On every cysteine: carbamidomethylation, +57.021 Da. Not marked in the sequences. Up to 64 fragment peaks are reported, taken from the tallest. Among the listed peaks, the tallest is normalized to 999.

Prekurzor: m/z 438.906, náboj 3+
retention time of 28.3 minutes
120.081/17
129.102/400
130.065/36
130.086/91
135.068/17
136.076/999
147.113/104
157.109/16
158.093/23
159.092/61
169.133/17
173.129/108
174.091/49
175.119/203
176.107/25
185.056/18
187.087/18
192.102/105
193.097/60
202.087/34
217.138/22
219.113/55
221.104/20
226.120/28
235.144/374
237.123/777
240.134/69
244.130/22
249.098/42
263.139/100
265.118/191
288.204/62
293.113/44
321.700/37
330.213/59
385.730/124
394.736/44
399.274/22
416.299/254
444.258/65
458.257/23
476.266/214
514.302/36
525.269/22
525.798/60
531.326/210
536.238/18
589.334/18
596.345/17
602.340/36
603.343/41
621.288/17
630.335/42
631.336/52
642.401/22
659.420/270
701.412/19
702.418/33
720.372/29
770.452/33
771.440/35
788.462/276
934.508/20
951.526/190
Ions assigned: y1 at 175.119 | y2 at 288.204 | y3 at 416.299 | y4 at 531.326 | y5 at 659.420 | y5^2+ at 330.213 | y6 at 788.462 | y6^2+ at 394.736 | y7 at 951.526 | y7^2+ at 476.266 | y8^2+ at 525.798 | b2 at 265.118 | y1-H2O at 157.109 | y1-NH3 at 158.093 | y3-NH3 at 399.274 | y4-NH3 at 514.302 | y5-NH3^2+ at 321.700 | y6-H2O at 770.452 | y6-NH3 at 771.440 | y6-H2O^2+ at 385.730 | y7-NH3 at 934.508 | a2 at 237.123 | int. YV-CO at 235.144 | int. KD at 244.130 | int. YV at 263.139 | int. YE at 293.113 | int. YEKD at 536.238 | immonium Y at 136.076
Candidate peptides:
- TYVYEKDKLR - firm, 99%
Molecular formula: C60H95N15O18; Theoretical neutral mass: 1313.6980 Da; Species: Treponema denticola; Precursor neutral mass: 1313.696 Da

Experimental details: The sample under study is from Treponema denticola ATCC 35405. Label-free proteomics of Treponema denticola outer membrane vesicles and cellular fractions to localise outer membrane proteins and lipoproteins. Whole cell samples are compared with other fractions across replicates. Sample details: strain: ATCC 35405. Digestion enzyme: trypsin. The instrument was Q Exactive.